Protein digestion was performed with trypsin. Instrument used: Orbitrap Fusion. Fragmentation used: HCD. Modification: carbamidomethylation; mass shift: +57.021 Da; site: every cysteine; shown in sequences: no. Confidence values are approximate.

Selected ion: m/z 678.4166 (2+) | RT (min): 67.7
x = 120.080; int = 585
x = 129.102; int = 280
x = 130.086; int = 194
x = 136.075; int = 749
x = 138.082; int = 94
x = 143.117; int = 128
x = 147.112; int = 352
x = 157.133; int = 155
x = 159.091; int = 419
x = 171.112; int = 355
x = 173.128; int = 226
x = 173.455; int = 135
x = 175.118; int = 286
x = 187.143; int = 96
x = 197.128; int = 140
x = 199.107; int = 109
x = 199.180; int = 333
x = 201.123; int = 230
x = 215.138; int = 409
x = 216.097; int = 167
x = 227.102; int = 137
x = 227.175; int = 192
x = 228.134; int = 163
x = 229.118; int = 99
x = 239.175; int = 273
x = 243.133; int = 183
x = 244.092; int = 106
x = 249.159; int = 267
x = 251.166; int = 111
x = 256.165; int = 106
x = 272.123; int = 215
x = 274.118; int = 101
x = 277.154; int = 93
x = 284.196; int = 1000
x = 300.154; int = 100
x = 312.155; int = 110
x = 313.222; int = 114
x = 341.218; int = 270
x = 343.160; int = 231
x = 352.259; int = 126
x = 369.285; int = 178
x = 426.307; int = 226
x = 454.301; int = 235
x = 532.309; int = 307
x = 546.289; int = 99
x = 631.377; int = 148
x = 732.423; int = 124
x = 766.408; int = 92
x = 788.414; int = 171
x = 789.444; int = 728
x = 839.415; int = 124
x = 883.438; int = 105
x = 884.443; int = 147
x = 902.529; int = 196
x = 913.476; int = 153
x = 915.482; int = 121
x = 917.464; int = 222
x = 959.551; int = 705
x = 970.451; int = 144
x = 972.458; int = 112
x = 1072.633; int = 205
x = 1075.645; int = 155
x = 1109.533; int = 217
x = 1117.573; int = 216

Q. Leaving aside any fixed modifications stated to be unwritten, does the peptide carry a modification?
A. No.

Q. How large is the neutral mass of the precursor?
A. Neutral mass: 1354.819 Da; formula: (m/z − 1.00728) × 2.

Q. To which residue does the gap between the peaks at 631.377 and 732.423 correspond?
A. The distance between the peaks is 101.046, which fits the residue mass of threonine (T), 101.048.

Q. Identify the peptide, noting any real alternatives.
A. IGLLGLGTVGGGTLK - firm, 99%

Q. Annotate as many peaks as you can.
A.
147.112,y1
532.309,y6
631.377,y7
732.423,y8
789.444,y9
902.529,y10
959.551,y11
1072.633,y12
171.112,b2
284.196,b3
454.301,b5
129.102,y1-H2O
130.086,y1-NH3
143.117,a2
426.307,a5
216.097,int(GGT)
228.134,int(GLG)
341.218,int(GLLG)

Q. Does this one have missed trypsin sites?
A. No site was missed.

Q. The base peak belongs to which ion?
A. Ion: b3. m/z: 284.196. Corresponds to the first 3 residues (IGL), charge 1+.

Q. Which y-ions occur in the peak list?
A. y1, y6, y7, y8, y9, y10, y11 and y12.